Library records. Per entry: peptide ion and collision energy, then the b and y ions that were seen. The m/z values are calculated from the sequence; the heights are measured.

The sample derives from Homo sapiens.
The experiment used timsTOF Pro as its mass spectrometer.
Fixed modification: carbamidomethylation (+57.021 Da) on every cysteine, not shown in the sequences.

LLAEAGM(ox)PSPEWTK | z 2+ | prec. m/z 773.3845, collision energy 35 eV
427.255 Th, 100 (b4)
747.367 Th, 80 (y6)
844.420 Th, 73 (y7)
983.487 Th, 62 (b10)
660.335 Th, 54 (y5)

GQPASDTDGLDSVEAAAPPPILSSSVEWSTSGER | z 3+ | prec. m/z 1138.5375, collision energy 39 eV
914.957 Th, 100 (y17++)
556.236 Th, 80 (b6)
1179.085 Th, 65 (y23++)
822.374 Th, 64 (y7)

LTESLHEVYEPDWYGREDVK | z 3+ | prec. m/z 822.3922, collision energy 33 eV
632.801 Th, 100 (y10++)
526.762 Th, 96 (y8++)
405.703 Th, 77 (b7++)
681.357 Th, 65 (b6)
892.910 Th, 62 (y14++)
1201.573 Th, 61 (b10)
703.373 Th, 59 (y6)
866.437 Th, 49 (y7)
1110.498 Th, 41 (b18++)
828.389 Th, 7 (y13++)

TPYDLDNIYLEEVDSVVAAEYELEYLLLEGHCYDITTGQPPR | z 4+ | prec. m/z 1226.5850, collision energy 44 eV
815.868 Th, 100 (y14++)
756.400 Th, 99 (y7)
984.511 Th, 91 (y9)
554.305 Th, 83 (y5)
1188.089 Th, 81 (y20++)
1337.626 Th, 72 (b11)
705.309 Th, 71 (b6)
590.282 Th, 52 (b5)
932.436 Th, 50 (b8)
1095.499 Th, 48 (b9)

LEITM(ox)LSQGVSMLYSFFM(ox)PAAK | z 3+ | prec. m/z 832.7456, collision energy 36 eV
386.240 Th, 100 (y4)
356.218 Th, 97 (b3)
680.344 Th, 97 (y6)
804.417 Th, 94 (b7)
717.385 Th, 65 (b6)
1175.598 Th, 63 (b11)
914.444 Th, 58 (y8)
533.275 Th, 55 (y5)
827.412 Th, 51 (y7)
1077.507 Th, 50 (y9)
989.497 Th, 46 (b9)

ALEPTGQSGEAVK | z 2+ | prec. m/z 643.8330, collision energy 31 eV
317.218 Th, 100 (y3)
314.171 Th, 67 (b3)
503.282 Th, 59 (y5)
1102.537 Th, 55 (y11)
697.352 Th, 52 (b7)
411.224 Th, 45 (b4)
590.314 Th, 43 (y6)
775.394 Th, 42 (y8)
841.405 Th, 38 (b9)
876.442 Th, 34 (y9)
1041.485 Th, 27 (b11)
973.495 Th, 25 (y10)
718.373 Th, 24 (y7)

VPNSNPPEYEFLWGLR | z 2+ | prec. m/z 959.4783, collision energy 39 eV
512.246 Th, 100 (b5)
398.203 Th, 78 (b4)
835.394 Th, 70 (b8)
311.171 Th, 59 (b3)
609.299 Th, 41 (b6)

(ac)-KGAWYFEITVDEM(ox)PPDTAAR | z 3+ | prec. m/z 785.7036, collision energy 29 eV
741.351 Th, 100 (b12++)
659.801 Th, 97 (y12++)
716.343 Th, 83 (y13++)
924.425 Th, 62 (b7)
1037.509 Th, 53 (b8)
780.864 Th, 51 (y14++)
1064.488 Th, 37 (y18++)
795.382 Th, 18 (b6)

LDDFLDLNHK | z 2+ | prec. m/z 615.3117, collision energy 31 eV
739.410 Th, 100 (y6)
886.478 Th, 80 (y7)
284.172 Th, 71 (y2)
229.118 Th, 69 (b2)
626.326 Th, 62 (y5)
344.145 Th, 57 (b3)
832.409 Th, 45 (b7)
398.215 Th, 42 (y3)
491.214 Th, 40 (b4)
719.325 Th, 38 (b6)
1116.532 Th, 36 (y9)
511.299 Th, 34 (y4)
1001.505 Th, 34 (y8)
1083.510 Th, 27 (b9)
604.298 Th, 5 (b5)

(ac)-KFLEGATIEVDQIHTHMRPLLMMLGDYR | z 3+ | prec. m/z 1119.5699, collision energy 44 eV
623.315 Th, 100 (y5)
1163.584 Th, 76 (y19++)
1367.698 Th, 63 (b23++)
812.422 Th, 46 (b14++)
623.322 Th, 42 (b11++)
510.231 Th, 41 (y4)
687.351 Th, 39 (b12++)
992.508 Th, 39 (y16++)

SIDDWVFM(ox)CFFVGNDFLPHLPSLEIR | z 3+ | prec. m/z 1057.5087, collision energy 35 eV
531.309 Th, 100 (y9++)
775.920 Th, 80 (y13++)
927.499 Th, 73 (y16++)
804.431 Th, 70 (y14++)
1277.582 Th, 69 (b21++)
1154.566 Th, 53 (y19++)
431.177 Th, 45 (b4)
617.257 Th, 41 (b5)
853.965 Th, 37 (y15++)
1229.056 Th, 37 (b20++)
1010.429 Th, 36 (b8)
863.393 Th, 35 (b7)
1061.610 Th, 27 (y9)
1228.100 Th, 27 (y20++)
716.325 Th, 23 (b6)

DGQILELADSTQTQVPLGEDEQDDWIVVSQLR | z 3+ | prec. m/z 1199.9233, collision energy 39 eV
503.294 Th, 100 (y4)
999.992 Th, 98 (y17++)
840.446 Th, 50 (b8)
701.430 Th, 29 (y6)
527.282 Th, 22 (b5)

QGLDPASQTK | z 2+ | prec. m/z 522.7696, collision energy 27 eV
631.341 Th, 100 (y6)
299.171 Th, 51 (b3)
669.320 Th, 43 (b7)
797.379 Th, 41 (b8)
463.251 Th, 39 (y4)
376.219 Th, 37 (y3)
534.288 Th, 37 (y5)
746.368 Th, 27 (y7)
414.198 Th, 20 (b4)
916.473 Th, 5 (y9)